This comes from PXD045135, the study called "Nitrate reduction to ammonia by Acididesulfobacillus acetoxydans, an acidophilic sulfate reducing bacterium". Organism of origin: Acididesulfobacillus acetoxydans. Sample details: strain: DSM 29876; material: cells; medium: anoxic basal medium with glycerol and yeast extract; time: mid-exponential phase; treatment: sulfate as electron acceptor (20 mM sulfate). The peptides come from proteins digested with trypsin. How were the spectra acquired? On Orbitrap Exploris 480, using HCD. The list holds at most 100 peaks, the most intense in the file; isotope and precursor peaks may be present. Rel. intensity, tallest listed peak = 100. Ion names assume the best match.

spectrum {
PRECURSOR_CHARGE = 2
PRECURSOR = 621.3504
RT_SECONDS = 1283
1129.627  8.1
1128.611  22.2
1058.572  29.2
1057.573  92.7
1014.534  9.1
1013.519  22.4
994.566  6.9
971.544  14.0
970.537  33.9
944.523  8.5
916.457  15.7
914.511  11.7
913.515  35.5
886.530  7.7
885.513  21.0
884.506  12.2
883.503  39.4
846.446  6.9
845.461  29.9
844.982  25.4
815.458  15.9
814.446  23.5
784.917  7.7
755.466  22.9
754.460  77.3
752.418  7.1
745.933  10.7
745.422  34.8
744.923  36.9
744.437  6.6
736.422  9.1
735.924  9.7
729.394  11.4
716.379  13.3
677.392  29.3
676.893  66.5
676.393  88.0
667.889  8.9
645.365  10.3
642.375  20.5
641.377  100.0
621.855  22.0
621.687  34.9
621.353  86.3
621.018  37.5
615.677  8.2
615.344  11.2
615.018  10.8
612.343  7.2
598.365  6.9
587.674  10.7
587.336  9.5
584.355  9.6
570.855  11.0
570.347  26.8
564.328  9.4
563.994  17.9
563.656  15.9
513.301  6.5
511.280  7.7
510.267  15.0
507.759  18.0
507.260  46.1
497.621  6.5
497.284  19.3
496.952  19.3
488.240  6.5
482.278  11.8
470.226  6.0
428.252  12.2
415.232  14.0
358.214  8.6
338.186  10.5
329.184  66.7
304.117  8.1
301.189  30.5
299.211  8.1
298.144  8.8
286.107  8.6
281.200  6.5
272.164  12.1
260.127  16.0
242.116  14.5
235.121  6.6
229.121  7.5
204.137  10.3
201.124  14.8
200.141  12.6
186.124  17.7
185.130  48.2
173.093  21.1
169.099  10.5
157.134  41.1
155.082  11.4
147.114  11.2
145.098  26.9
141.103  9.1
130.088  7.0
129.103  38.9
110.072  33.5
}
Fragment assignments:
* 329.184 = y4
* 428.252 = y5 +V
* 584.355 = y6 +R
* 641.377 = y7 +G
* 754.460 = y8 +L
* 883.503 = y9 +E
* 970.537 = y10 +S
* 1057.573 = y11 +S
* 1128.611 = y12 +A
* 185.130 = b2 +LA
* 272.164 = b3 +S
* 488.240 = b5 +SE
* 814.446 = b8 +LGR
* 913.515 = b9 +V
* 470.226 = b5-H2O
* 157.134 = a2
* 612.343 = precursor-H2O²⁺
* 621.353 = precursor²⁺
* 286.107 = SSE-H2O internal
* 304.117 = SSE internal
* 621.855 = precursor²⁺ M+1
* 642.375 = y7 M+1
* 755.466 = y8 M+1
* 884.506 = y9 M+1
* 914.511 = b9 M+1
* 971.544 = y10 M+1
* 1058.572 = y11 M+1
Candidate sequences:
1. LASSELGRVPGGV - secure
Formula: C53H92N16O18
Monoisotopic mass: 1240.6776 Da
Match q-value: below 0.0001
Source protein: Glutamate--tRNA ligase (gltX, A0A8S0W6P9)
Protein positions: 478-490
Species: Acididesulfobacillus acetoxydans